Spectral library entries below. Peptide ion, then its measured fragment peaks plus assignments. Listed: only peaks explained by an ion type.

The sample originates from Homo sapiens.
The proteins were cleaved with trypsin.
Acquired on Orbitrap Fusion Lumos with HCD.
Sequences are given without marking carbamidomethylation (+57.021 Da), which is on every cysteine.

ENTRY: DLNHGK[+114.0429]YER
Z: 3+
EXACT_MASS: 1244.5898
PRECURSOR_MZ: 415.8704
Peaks
136.075	7 (immonium Y)
175.119	20 (y1)
195.087	4 (internal HG)
201.123	100 (a2)
224.114	6 (internal NH-CO)
229.119	8 (b2)
252.109	22 (internal NH)
304.163	9 (y2)
443.713	6 (y6-NH3^2)
452.228	32 (y6^2)
463.219	6 (b7-NH3^2)
467.227	31 (y3)
480.222	3 (b4)
500.737	12 (y7-NH3^2)
509.250	19 (y7^2)
557.276	3 (y8-NH3^2)
709.367	23 (y4)
766.389	44 (y5)
903.445	3 (y6)
Match confidence: very strong

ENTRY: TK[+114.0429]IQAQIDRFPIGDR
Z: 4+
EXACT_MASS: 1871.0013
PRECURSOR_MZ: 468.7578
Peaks
175.119	38 (y1)
328.688	14 (b5^2)
344.195	17 (b2)
347.171	18 (y3)
430.741	27 (y7^2)
457.276	30 (b3)
488.250	20 (y8^2)
544.797	100 (y9^2)
557.298	16 (y5)
585.341	14 (b4)
600.314	34 (y10-NH3^2)
608.826	46 (y10^2)
644.347	50 (y11^2)
Match confidence: very strong